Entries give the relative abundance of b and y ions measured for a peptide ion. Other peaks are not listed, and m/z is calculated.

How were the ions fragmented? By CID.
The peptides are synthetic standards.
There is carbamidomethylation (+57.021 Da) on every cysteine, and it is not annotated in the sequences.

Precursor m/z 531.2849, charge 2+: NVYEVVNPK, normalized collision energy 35
[214.119,21] (b(2)), [244.166,5] (y(2)), [358.208,19] (y(3)), [377.182,10] (b(3)),
[424.729,4] (y(7)^2+), [457.277,10] (y(4)), [474.263,3] (y(8)^2+), [506.225,5] (b(4)),
[556.345,8] (y(5)), [605.293,7] (b(5)), [685.388,18] (y(6)), [704.361,14] (b(6)),
[818.404,6] (b(7)), [848.451,100] (y(7))

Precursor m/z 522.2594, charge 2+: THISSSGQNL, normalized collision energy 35
[239.114,6] (b(2)), [246.145,16] (y(2)), [352.198,10] (b(3)), [374.203,4] (y(3)),
[399.691,3] (b(8)^2+), [431.225,8] (y(4)), [439.230,23] (b(4)), [456.712,100] (b(9)^2+),
[471.736,1] (y(9)^2+), [605.289,11] (y(6)), [613.294,7] (b(6)), [670.315,6] (b(7)),
[692.321,4] (y(7)), [798.374,34] (b(8)), [805.405,3] (y(8)), [912.417,7] (b(9))

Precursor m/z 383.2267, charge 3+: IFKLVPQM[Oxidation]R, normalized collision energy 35
[261.160,11] (b(2)), [274.136,100] (y(4)^2+), [301.207,16] (b(5)^2+), [322.154,6] (y(2)),
[323.671,3] (y(5)^2+), [349.734,2] (b(6)^2+), [389.255,2] (b(3)), [413.763,3] (b(7)^2+),
[444.260,100] (y(7)^2+), [450.213,8] (y(3)), [502.339,3] (b(4)), [517.794,94] (y(8)^2+),
[547.266,46] (y(4)), [601.407,28] (b(5)), [646.334,2] (y(5)), [759.418,5] (y(6))

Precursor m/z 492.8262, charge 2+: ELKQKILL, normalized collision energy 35
[245.186,50] (y(2)), [371.763,50] (y(6)^2+), [427.279,50] (b(7)^2+), [428.305,100] (y(7)^2+),
[614.424,25] (y(5)), [742.519,25] (y(6))

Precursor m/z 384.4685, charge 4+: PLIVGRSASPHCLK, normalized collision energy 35
[130.602,1] (y(2)^2+), [147.113,1] (y(1)), [211.144,11] (b(2)), [260.197,1] (y(2)),
[279.147,2] (y(4)^2+), [318.713,1] (b(6)^2+), [324.228,2] (b(3)), [327.673,8] (y(5)^2+),
[362.229,2] (b(7)^2+), [371.189,4] (y(6)^2+), [372.549,8] (b(11)^3+), [404.549,16] (y(11)^3+),
[420.228,9] (y(3)), [425.892,8] (b(12)^3+), [441.264,7] (b(9)^2+), [442.243,100] (y(12)^3+),
[463.587,3] (b(13)^3+), [480.318,19] (b(5)), [489.790,1] (b(10)^2+), [556.785,17] (y(10)^2+),
[557.286,16] (y(4)), [558.320,8] (b(11)^2+), [606.319,52] (y(11)^2+), [654.339,4] (y(5)),
[662.861,5] (y(12)^2+)

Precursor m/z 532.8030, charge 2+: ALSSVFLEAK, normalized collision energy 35
[185.128,17] (b(2)), [218.150,6] (y(2)), [272.160,5] (b(3)), [347.193,11] (y(3)),
[353.710,1] (y(6)^2+), [359.193,2] (b(4)), [397.226,3] (y(7)^2+), [440.742,23] (y(8)^2+),
[458.261,19] (b(5)), [460.277,11] (y(4)), [497.284,7] (y(9)^2+), [605.329,6] (b(6)),
[607.345,46] (y(5)), [706.413,12] (y(6)), [718.413,9] (b(7)), [793.445,15] (y(7)),
[847.456,6] (b(8)), [880.477,100] (y(8)), [918.493,5] (b(9))

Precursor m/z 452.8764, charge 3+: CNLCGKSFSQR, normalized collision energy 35
[175.119,5] (y(1)), [195.608,2] (y(3)^2+), [269.143,5] (y(4)^2+), [275.081,21] (b(2)),
[303.178,16] (y(2)), [312.659,7] (y(5)^2+), [367.160,8] (b(6)^2+), [376.706,5] (y(6)^2+),
[388.165,23] (b(3)), [390.210,51] (y(3)), [405.217,54] (y(7)^2+), [410.676,23] (b(7)^2+),
[484.210,2] (b(8)^2+), [485.232,69] (y(8)^2+), [537.278,25] (y(4)), [541.774,100] (y(9)^2+),
[548.196,8] (b(4)), [591.755,3] (b(10)^2+), [598.796,39] (y(10)^2+), [605.217,8] (b(5)),
[624.310,36] (y(5)), [733.312,5] (b(6)), [809.426,2] (y(7)), [820.344,2] (b(7))

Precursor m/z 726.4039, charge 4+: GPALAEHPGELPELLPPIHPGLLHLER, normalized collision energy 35
[460.270,12] (y(12)^3+), [467.777,2] (y(8)^2+), [536.775,5] (b(11)^2+), [585.301,1] (b(12)^2+),
[611.024,13] (y(16)^3+), [641.375,4] (y(11)^2+), [648.719,3] (y(17)^3+), [649.822,7] (b(13)^2+),
[676.341,1] (b(7)), [689.901,100] (y(12)^2+), [691.733,9] (y(18)^3+), [706.364,20] (b(14)^2+),
[708.381,3] (b(21)^3+), [743.091,2] (y(20)^3+), [746.443,13] (y(13)^2+), [762.906,41] (b(15)^2+),
[788.778,1] (y(21)^3+), [802.985,7] (y(14)^2+), [829.457,2] (b(24)^3+), [831.792,1] (y(22)^3+),
[855.471,9] (y(23)^3+), [867.507,4] (y(15)^2+), [893.166,6] (y(24)^3+), [916.501,15] (b(18)^2+),
[916.845,8] (y(25)^3+), [934.547,2] (y(8)), [959.458,2] (b(10)), [1072.542,14] (b(11)),
[1524.806,1] (b(15))

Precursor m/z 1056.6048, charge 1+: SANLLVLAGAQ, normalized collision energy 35
[459.256,6] (y(5)), [499.287,2] (b(5)), [558.325,4] (y(6)), [598.356,8] (b(6)),
[671.409,2] (y(7)), [711.440,13] (b(7)), [782.477,29] (b(8)), [839.499,29] (b(9)),
[898.536,1] (y(9)), [910.536,100] (b(10))

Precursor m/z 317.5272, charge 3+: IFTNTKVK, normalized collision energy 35
[147.113,3] (y(1)), [246.181,2] (y(2)), [261.160,12] (b(2)), [295.187,1] (y(5)^2+),
[345.711,80] (y(6)^2+), [402.734,2] (b(7)^2+), [419.245,100] (y(7)^2+), [475.324,2] (y(4)),
[589.367,2] (y(5))